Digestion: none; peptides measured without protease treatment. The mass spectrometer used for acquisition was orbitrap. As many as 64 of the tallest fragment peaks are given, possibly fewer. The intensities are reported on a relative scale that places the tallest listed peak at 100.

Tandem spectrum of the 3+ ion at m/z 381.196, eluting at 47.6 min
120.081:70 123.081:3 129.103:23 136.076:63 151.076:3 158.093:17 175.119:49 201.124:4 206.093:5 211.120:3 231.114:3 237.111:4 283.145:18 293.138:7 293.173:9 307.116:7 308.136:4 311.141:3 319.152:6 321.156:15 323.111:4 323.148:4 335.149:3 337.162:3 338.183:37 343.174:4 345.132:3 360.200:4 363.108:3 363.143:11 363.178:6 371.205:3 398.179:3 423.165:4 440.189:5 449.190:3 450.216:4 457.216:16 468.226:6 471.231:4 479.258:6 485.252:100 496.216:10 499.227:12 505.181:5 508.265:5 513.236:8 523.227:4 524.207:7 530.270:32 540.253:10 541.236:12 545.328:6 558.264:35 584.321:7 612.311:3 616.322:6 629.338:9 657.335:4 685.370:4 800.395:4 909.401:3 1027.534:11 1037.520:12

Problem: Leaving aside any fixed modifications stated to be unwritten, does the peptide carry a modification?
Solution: No, nothing to report.

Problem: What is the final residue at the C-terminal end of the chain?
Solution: Arginine (R)

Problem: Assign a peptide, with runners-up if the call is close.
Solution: NARDTVFYR (prob. 0.99)

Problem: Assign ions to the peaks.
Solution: y1 at 175.12 | y2 at 338.18 | y3 at 485.25 | y4 at 584.32 | y5 at 685.37 | y6 at 800.40 | y8 at 1027.53 | b4 at 457.22 | b5 at 558.26 | b6 at 657.34 | y2-NH3 at 321.16 | y3-NH3 at 468.23 | b4-NH3 at 440.19 | b5-H2O at 540.25 | b5-NH3 at 541.24 | a2 at 158.09 | a5 at 530.27 | a6 at 629.34 | TV internal at 201.12 | FY-CO internal at 283.15 | FY internal at 311.14 | ARD internal at 343.17 | Imm-F at 120.08 | Imm-Y at 136.08

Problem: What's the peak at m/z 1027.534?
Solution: Assignment for m/z 1027.534: y8, i.e. the last 8 residues (ARDTVFYR), charge 1+.

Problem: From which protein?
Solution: Bromodomain-containing protein 1 (BRD1, O95696), residues 642 to 650.